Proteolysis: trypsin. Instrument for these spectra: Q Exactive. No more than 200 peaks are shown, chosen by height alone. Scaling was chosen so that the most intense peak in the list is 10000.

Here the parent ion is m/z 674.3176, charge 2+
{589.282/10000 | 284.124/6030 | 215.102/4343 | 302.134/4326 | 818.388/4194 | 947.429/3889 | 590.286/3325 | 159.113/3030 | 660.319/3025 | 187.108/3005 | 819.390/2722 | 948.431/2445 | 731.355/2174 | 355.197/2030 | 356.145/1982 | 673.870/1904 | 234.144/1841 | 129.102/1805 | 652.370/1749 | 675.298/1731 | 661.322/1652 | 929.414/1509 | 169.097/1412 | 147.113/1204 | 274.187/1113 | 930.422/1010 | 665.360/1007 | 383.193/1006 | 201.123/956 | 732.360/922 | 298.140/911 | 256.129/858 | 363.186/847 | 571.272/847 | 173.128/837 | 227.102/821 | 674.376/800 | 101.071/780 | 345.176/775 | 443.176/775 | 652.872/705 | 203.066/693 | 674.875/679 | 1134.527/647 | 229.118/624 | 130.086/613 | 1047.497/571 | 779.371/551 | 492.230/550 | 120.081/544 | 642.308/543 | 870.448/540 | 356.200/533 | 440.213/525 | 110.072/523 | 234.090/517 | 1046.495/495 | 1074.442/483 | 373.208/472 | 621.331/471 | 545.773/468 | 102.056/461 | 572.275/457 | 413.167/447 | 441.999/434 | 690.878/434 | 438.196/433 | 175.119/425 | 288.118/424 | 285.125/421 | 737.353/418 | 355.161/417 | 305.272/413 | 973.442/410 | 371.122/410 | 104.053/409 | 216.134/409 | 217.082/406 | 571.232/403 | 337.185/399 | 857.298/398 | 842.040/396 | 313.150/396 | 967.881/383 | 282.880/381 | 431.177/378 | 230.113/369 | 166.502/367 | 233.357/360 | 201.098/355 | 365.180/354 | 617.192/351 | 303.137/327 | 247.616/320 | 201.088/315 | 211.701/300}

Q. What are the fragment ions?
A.
| m/z | ion |
|---|---|
| 147.113 | y1+ +K |
| 234.144 | y2+ +S |
| 363.186 | y3+ +E |
| 492.230 | y4+ +E |
| 589.282 | y5+ +P |
| 660.319 | y6+ +A |
| 731.355 | y7+ +A |
| 818.388 | y8+ +S |
| 947.429 | y9+ +E |
| 1046.495 | y10+ +V |
| 215.102 | b2+ +VD |
| 302.134 | b3+ +S |
| 129.102 | y1-H2O+ |
| 130.086 | y1-NH3+ |
| 216.134 | y2-H2O+ |
| 345.176 | y3-H2O+ |
| 571.272 | y5-H2O+ |
| 642.308 | y6-H2O+ |
| 929.414 | y9-H2O+ |
| 284.124 | b3-H2O+ |
| 383.193 | b4-H2O+ |
| 187.108 | a2+ |
| 169.097 | internal AP |
| 201.123 | internal VE-CO |
| 203.066 | internal DS |
| 217.082 | internal ES |
| 227.102 | internal PE |
| 229.118 | internal VE |
| 230.113 | internal SAA |
| 288.118 | internal ESA |
| 298.140 | internal APE |
| 356.145 | internal PEE |
| 431.177 | internal DSVE |
| 443.176 | internal PEES |
| 102.056 | immonium E |
| 285.125 | b3-H2O+ iso1 |
| 303.137 | b3+ iso1 |
| 572.275 | y5-H2O+ iso1 |
| 590.286 | y5+ iso1 |
| 661.322 | y6+ iso1 |
| 732.360 | y7+ iso1 |
| 819.390 | y8+ iso1 |
| 930.422 | y9-H2O+ iso1 |
| 948.431 | y9+ iso1 |
| 1047.497 | y10+ iso1 |

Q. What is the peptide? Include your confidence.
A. VDSVESAAPEESK [99%]

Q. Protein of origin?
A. DNA (cytosine-5)-methyltransferase (DNMT1, A0A671WWL9), residues 207 to 219.

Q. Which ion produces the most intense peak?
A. Peak m/z 589.282 -> y5+: the last 5 residues (PEESK), charge 1+.

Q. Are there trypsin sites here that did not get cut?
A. No missed cleavages.